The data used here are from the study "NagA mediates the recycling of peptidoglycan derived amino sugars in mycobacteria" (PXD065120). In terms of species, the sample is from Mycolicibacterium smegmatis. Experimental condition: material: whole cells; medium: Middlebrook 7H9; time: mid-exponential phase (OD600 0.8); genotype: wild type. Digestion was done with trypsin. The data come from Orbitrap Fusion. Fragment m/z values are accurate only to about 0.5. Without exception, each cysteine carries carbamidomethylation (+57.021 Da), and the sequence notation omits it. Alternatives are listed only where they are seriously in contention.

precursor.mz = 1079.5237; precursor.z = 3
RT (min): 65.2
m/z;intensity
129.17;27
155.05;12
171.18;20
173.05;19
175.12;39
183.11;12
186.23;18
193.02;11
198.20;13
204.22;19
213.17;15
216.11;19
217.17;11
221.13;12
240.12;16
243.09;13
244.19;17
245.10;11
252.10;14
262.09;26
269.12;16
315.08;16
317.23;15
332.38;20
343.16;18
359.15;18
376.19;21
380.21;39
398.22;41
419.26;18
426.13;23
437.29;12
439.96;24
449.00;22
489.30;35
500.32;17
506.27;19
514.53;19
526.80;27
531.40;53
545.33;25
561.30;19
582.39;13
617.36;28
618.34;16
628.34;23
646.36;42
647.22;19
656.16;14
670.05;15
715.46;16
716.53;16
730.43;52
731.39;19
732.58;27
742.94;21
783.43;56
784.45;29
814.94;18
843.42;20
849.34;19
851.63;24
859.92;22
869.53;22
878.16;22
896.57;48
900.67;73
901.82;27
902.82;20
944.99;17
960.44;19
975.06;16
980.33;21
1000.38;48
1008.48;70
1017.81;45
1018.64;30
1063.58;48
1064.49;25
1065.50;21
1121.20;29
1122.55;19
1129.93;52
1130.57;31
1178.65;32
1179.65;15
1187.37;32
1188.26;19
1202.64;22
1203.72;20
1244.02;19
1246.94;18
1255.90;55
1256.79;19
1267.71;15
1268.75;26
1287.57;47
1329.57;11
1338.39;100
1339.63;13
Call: EAGGTFTSIDGADGPHGGSALATNGVLHDAVVSR
Estimated confidence: almost certain
Not ruled out: none
Mods: none; Chemical formula: C136H214N42O50; Mass error: -0.0 ppm; Bond coverage: 12 of 33; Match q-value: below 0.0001; From protein: Histidinol-phosphatase (MSMEG_2083, A0QU56)
Annotated peaks:
ion	m/z
y1	175.12
y2	262.09
y5	531.40
y6	646.36
y7	783.43
y8	896.57
y8^2+	449.00
y10^2+	526.80
y12	1267.71
y13^2+	670.05
y24^2+	1129.93
y25^2+	1187.37
b4	315.08
y2-18	244.19
y6-18	628.34
b2-18	183.11
b3-18	240.12
b5-18	398.22
y21^2+ or a11	1008.48
y6 iso1	647.22
y7 iso1	784.45